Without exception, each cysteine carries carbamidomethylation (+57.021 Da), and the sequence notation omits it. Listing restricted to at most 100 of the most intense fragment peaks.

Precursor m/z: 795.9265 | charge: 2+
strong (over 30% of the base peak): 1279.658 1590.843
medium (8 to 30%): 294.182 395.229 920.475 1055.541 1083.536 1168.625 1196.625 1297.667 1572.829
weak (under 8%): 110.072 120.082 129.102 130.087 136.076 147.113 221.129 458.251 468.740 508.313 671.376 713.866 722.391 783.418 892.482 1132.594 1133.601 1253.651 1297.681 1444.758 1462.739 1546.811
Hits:
1. FPGRPVEHYLTFK (0.99)
Mods: none | Matched intensity: 90% | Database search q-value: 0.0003 | From protein: sphingolipid C(9)-methyltransferase (SMACR_02133, A0A8S8ZW78) | Neutral mass: 1589.838 Da
Ions assigned: 110.07: immonium H, 120.08: immonium F, 129.10: y1-H2O+, 130.09: y1-NH3+, 136.08: immonium Y, 147.11: y1+, 294.18: y2+, 395.23: y3+, 458.25: b4+, 508.31: y4+, 671.38: y5+, 713.87: b12-H2O++, 722.39: y12++, 783.42: b7+, 892.48: a8+, 920.48: b8+, 1055.54: a9+, 1083.54: b9+, 1133.60: y9+, 1168.63: a10+, 1196.63: b10+, 1279.66: b11-H2O+, 1297.67: b11+, 1590.84: prec+

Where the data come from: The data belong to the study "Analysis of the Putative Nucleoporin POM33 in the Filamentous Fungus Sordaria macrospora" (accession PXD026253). Sample species: Sordaria macrospora. The study asks which proteins interact with the putative nucleoporin POM33 in Sordaria macrospora, and whether it anchors the STRIPAK complex. TagRFP-T pulldowns from a POM33-TagRFP-T complemented deletion strain were compared with a free TagRFP-T control strain, with three biological replicates in two independent experiments, followed by label-free quantification. The sample: material: mycelium; medium: biomalt maize medium (BMM), liquid; time: 3 days growth; extract: anti-TagRFP-T pulldown, in-gel tryptic digest. The proteins had been digested by trypsin. Instrument: Q Exactive HF. Where isotope peaks gave a fragment's charge, it was converted to its singly charged m/z.